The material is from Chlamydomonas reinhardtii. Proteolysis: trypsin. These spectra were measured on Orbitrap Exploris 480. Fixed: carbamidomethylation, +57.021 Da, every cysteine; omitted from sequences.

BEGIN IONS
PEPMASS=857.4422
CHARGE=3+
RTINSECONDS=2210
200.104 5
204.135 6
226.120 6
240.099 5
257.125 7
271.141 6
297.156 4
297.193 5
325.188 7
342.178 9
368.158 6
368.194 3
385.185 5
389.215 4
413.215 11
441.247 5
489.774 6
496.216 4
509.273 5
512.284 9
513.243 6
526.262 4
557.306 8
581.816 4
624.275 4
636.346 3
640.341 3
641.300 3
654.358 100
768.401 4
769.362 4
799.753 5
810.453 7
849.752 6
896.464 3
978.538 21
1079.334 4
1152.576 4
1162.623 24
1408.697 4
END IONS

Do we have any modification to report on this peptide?
Modifications to report: none.

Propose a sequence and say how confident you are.
AAGAAAVQQQQQQQPSPAGVPPAGAGGK
P(correct): 99%

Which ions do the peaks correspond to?
200.104: b3; 204.135: y2; 226.120: int QP; 257.125: int QQ; 271.141: b4; 297.156: int PAGA; 325.188: int PAGV; 342.178: b5; 385.185: int QQQ; 389.215: y5; 413.215: b6; 441.247: y11²⁺; 489.774: y12²⁺; 509.273: int PSPAGV; 512.284: b7; 513.243: int QQQQ; 557.306: y7; 581.816: y14²⁺; 640.341: b8; 654.358: y8; 768.401: b9; 810.453: y10; 896.464: b10; 978.538: y12; 1152.576: b12; 1162.623: y14; 1408.697: b14

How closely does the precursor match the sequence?
The error is +2.0 ppm, given a calculated m/z of 857.4405.

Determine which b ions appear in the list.
b3, b4, b5, b6, b7, b8, b9, b10, b12 and b14.

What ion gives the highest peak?
m/z 654.358 represents y8, namely the last 8 residues (PPAGAGGK), charge 1+.

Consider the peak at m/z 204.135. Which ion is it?
You are looking at y2 at m/z 204.135, which corresponds to the last 2 residues (GK), charge 1+.